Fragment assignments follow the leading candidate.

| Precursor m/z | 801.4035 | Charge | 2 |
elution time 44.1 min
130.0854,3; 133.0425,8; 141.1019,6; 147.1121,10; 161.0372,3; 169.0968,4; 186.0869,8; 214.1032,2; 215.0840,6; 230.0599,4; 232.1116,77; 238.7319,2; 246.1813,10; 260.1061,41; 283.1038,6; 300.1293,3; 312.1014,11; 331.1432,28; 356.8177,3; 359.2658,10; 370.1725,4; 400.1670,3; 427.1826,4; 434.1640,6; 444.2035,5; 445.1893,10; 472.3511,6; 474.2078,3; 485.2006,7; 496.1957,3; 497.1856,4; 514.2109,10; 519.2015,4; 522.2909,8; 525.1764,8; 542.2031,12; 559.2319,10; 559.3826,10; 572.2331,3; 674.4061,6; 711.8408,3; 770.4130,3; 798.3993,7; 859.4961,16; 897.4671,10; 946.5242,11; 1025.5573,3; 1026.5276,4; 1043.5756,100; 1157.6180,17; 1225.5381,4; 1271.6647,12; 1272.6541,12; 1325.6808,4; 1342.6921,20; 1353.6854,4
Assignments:
- y1-NH3, 130.09
- a1, 133.04
- y1, 147.11
- int AN, 186.09
- a2, 232.11
- y2, 246.18
- b2, 260.11
- int ANN, 300.13
- b3, 331.14
- y3, 359.27
- int PSGQ, 370.17
- b4-H2O, 427.18
- b4, 445.19
- y4, 472.35
- int PSGQD, 485.20
- y10++, 522.29
- b5-NH3, 542.20
- b5, 559.23
- y5, 559.38
- int PSGQDS, 572.23
- y6, 674.41
- y8, 859.50
- y9, 946.52
- y10-H2O, 1025.56
- y10, 1043.58
- y11, 1157.62
- b12-H2O, 1225.54
- y12, 1271.66
- y13-NH3, 1325.68
- y13, 1342.69
Likeliest peptide: C[+57.0215]VANNPSGQDSLLVK (99%)
Theoretical neutral mass: 1600.7879 Da; Matched intensity: 77%; Cleavages seen: 12 of 14; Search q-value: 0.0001; Precursor neutral mass: 1600.792 Da

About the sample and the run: The sample comes from Mus musculus. Digested with trypsin. The measurements used Q Exactive as the mass spectrometer and HCD for fragmentation.